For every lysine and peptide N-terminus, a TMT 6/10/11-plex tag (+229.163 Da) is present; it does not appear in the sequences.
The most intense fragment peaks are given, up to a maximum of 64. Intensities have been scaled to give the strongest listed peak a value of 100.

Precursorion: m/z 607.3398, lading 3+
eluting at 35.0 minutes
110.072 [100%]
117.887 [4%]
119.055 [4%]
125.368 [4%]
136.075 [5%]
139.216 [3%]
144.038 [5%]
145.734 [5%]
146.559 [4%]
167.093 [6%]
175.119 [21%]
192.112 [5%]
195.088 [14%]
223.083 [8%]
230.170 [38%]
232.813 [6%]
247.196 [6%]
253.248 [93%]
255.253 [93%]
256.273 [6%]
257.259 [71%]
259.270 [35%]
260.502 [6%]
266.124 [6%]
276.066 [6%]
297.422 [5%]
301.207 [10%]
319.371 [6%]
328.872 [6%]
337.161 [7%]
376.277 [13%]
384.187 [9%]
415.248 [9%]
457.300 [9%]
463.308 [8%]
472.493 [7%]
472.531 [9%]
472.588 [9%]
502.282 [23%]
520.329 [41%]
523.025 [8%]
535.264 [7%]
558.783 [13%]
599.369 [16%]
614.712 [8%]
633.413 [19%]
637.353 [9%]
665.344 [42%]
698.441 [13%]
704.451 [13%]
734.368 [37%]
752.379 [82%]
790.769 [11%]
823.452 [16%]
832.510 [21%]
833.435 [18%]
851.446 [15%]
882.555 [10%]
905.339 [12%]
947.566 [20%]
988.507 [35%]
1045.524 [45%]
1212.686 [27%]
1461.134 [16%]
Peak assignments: immonium H 110.072, immonium Y 136.075, int. HG-CO 167.093, int. HG 195.088, intact tag 230.170, int. HGA 266.124, b1 301.207, int. HGAA 337.161, y1 376.277, b2 415.248, y2 463.308, b3 502.282, y3 520.329, b9²⁺ 558.783, y4 633.413, a4 637.353, b4 665.344, y5 704.451, b5-H2O 734.368, b5 752.379, a6 823.452, y7 832.510, b6-H2O 833.435, b6 851.446, b7 988.507, b8 1045.524
Hits:
#1 ANSYSVHGAALGSK [0.99]
Modified residues: only the fixed ones
Formula: C74[13C]8H132N20[15N]2O24
Cleavages seen: 13 of 13
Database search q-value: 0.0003
Neutral mass: 1818.998 Da

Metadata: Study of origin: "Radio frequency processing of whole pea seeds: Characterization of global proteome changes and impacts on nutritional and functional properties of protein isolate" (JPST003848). The sample was sourced from Lathyrus oleraceus subsp. oleraceus. Experimental condition: material: seed protein isolate. Protein cleavage by trypsin. The data come from Q Exactive.